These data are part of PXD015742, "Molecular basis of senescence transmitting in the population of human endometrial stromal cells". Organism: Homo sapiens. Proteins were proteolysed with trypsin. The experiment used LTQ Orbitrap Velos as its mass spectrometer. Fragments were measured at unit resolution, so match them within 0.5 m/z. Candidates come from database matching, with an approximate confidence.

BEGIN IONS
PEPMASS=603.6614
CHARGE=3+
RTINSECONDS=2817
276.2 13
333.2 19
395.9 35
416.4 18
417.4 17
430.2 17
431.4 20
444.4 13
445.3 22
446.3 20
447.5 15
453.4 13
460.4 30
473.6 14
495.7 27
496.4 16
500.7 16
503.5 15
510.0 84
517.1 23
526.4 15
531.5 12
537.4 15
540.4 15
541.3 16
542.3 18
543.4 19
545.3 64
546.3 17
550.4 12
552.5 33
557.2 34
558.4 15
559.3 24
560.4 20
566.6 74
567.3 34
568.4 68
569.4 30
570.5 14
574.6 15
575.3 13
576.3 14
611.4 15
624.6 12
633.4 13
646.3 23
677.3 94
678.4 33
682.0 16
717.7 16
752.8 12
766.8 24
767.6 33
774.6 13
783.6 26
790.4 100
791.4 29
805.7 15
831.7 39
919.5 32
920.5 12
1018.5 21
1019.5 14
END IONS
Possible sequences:
1. VAHALAEGLGVIAC[Carbamidomethyl]IGEK selected as M+1 (prob. 0.85)
2. M[Oxidation]KPALFSVLC[Carbamidomethyl]EIKEK (prob. 0.10)
Chemical formula: C79H134N22O24S
Calculated mass: 1806.9662 Da
Peak labels (first sequence): y2 276.2 | y3 333.2 | y7 2+ 395.9 | b10 2+ 460.4 | b11 2+ 510.0 | b6-H2O 545.3 | b6-H2O 13C 546.3 | b12 2+ 566.6 | y6 677.3 | y6 13C 678.4 | b14 2+ 682.0 | y7 790.4 | y7 13C 791.4 | b17 2+ 831.7 | b10 919.5 | b10 13C 920.5 | b11 1018.5 | b11 13C 1019.5